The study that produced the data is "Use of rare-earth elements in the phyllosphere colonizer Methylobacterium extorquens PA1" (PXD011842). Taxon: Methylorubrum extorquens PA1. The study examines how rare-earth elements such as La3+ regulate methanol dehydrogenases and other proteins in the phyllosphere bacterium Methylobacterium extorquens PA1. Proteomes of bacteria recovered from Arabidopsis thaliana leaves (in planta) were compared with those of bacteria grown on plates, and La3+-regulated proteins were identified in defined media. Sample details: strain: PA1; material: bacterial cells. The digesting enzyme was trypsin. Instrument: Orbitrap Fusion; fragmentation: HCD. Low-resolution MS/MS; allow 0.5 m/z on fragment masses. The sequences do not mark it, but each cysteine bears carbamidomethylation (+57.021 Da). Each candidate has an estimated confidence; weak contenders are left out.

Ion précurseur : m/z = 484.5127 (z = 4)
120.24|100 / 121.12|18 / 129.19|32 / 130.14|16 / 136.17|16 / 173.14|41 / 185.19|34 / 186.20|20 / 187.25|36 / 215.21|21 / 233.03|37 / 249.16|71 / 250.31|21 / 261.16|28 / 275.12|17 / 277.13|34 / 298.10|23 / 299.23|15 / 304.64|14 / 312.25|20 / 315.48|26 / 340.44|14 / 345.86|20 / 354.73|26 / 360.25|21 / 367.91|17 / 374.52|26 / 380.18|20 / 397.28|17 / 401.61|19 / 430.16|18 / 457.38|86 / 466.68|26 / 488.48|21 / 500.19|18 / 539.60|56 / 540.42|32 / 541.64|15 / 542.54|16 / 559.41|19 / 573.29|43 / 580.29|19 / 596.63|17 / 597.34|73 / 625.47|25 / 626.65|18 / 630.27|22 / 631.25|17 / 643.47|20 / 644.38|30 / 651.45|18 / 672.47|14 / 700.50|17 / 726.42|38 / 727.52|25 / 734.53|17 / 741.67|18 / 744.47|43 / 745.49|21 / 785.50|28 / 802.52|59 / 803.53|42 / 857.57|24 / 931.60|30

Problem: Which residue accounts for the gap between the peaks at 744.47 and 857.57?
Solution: Spacing 113.10 -> leucine or isoleucine (L/I), residue mass 113.08.

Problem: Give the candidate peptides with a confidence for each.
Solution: NLRGTTTLFEGDAANVKK
ID confidence: very strong

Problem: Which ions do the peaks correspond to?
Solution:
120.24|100 [immonium F] / 121.12|18 [?] / 129.19|32 [y1-18] / 130.14|16 [?] / 136.17|16 [?] / 173.14|41 [?] / 185.19|34 [?] / 186.20|20 [?] / 187.25|36 [?] / 215.21|21 [?] / 233.03|37 [?] / 249.16|71 [?] / 250.31|21 [?] / 261.16|28 [?] / 275.12|17 [y2] / 277.13|34 [?] / 298.10|23 [?] / 299.23|15 [?] / 304.64|14 [?] / 312.25|20 [?] / 315.48|26 [?] / 340.44|14 [?] / 345.86|20 [?] / 354.73|26 [?] / 360.25|21 [?] / 367.91|17 [?] / 374.52|26 [y3] / 380.18|20 [?] / 397.28|17 [?] / 401.61|19 [?] / 430.16|18 [?] / 457.38|86 [?] / 466.68|26 [y9^2+] / 488.48|21 [y4] / 500.19|18 [?] / 539.60|56 [?] / 540.42|32 [?] / 541.64|15 [?] / 542.54|16 [b5 or y5-17] / 559.41|19 [y5] / 573.29|43 [?] / 580.29|19 [?] / 596.63|17 [y11^2+] / 597.34|73 [b17^3+] / 625.47|25 [b6-18] / 626.65|18 [?] / 630.27|22 [y6] / 631.25|17 [?] / 643.47|20 [b6] / 644.38|30 [?] / 651.45|18 [?] / 672.47|14 [?] / 700.50|17 [?] / 726.42|38 [b7-18] / 727.52|25 [?] / 734.53|17 [?] / 741.67|18 [?] / 744.47|43 [b7] / 745.49|21 [?] / 785.50|28 [y8-17] / 802.52|59 [y8] / 803.53|42 [?] / 857.57|24 [b8] / 931.60|30 [y9]

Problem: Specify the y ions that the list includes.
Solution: y2, y3, y4, y5, y6, y8, y9 and y11.

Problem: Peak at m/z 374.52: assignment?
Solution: The signal at m/z 374.52 corresponds to y3, namely the last 3 residues (VKK), charge 1+.

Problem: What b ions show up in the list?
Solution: b6, b7, b8 and b17.